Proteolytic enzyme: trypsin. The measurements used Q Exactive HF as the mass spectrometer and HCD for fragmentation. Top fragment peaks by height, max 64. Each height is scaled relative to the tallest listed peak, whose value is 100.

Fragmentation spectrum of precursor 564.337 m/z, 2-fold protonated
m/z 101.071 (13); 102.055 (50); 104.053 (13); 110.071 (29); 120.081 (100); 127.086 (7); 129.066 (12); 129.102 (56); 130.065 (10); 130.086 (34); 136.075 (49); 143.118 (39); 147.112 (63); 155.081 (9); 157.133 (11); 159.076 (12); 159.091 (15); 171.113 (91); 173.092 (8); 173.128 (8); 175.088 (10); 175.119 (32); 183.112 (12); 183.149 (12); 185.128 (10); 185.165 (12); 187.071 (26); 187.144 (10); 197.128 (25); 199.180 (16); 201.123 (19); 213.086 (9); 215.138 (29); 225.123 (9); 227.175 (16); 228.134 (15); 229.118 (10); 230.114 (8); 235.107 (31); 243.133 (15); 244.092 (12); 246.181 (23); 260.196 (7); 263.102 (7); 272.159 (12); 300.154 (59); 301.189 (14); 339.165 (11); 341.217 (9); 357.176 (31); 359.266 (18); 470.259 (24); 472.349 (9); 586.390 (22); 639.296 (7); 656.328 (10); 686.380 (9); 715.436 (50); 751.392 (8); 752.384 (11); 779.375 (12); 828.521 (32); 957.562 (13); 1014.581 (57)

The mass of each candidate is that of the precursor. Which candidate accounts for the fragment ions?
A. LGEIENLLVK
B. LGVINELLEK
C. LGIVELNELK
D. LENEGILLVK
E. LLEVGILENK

The peptide is LGEIENLLVK (A). The counts of b and y ions that match are 12 for A, 4 for B, 5 for C, 8 for D and 3 for E.

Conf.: almost certain
Peak annotations: 102.055 (immonium E), 129.102 (y1-H2O), 130.086 (y1-NH3), 143.118 (a2), 147.112 (y1), 171.113 (b2), 246.181 (y2), 272.159 (a3), 300.154 (b3), 339.165 (internal IEN-H2O), 341.217 (internal NLL), 357.176 (internal IEN), 359.266 (y3), 470.259 (internal IENL), 472.349 (y4), 586.390 (y5), 639.296 (b6-NH3), 656.328 (b6), 715.436 (y6), 751.392 (b7-H2O), 752.384 (b7-NH3), 828.521 (y7), 957.562 (y8), 1014.581 (y9)